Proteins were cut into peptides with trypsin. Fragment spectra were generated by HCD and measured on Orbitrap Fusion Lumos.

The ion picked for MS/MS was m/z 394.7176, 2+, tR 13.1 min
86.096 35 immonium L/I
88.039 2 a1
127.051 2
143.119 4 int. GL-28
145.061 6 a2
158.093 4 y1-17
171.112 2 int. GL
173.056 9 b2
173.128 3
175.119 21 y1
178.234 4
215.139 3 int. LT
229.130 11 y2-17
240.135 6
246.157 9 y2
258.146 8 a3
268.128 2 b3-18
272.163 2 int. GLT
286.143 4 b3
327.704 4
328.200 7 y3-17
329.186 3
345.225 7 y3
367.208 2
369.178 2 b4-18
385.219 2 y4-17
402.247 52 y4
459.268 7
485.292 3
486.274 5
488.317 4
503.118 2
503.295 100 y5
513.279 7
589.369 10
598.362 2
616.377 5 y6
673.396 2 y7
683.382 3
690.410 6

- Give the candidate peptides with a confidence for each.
  DGLTGVAR, 0.99

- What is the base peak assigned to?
  The signal at m/z 503.295 corresponds to y5, namely the last 5 residues (TGVAR), charge 1+.

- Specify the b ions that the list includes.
  b2 and b3.